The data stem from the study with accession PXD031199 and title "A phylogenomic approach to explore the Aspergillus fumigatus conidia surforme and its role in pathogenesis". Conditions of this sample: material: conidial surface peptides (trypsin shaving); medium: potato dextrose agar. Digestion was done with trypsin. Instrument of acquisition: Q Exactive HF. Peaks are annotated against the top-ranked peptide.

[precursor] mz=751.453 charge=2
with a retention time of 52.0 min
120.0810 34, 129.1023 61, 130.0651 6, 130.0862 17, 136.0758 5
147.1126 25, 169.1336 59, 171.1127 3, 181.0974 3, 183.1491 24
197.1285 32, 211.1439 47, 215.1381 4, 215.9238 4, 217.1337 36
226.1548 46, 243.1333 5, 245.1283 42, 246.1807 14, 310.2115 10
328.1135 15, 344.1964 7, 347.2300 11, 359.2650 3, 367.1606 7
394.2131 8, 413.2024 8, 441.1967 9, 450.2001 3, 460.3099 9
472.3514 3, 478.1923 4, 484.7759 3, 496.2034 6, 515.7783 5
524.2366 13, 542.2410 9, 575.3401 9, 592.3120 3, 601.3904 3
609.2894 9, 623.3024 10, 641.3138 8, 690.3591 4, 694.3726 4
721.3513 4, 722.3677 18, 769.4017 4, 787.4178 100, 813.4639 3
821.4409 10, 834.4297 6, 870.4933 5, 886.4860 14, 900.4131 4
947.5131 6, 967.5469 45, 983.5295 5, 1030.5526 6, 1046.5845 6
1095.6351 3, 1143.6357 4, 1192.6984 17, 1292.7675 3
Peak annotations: 147.1126 y1 +K, 246.1807 y2 +V, 359.2650 y3 +L, 472.3514 y4 +I, 601.3904 y5 +E, 813.4639 y7 +PD, 870.4933 y8 +G, 967.5469 y9 +P, 1095.6351 y10 +K, 1192.6984 y11 +P, 211.1439 b2 +IP, 310.2115 b3 +V, 1030.5526 b10, 515.7783 b10²⁺, 1143.6357 b11 +I, 129.1023 y1-H2O, 130.0862 y1-NH3, 183.1491 a2, 367.1606 int PGPD, 496.2034 int PGPDE, 592.3120 int PKPGPD, 609.2894 int PGPDEI
Best hit: IPVPKPGPDEILVK
Certainty: 99%
Monoisotopic mass: 1500.8916 Da
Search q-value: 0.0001
Neutral mass: 1500.891 Da
Termini: one end was not made by the enzyme
Order not shown by the fragments: I1-P2, P8-D9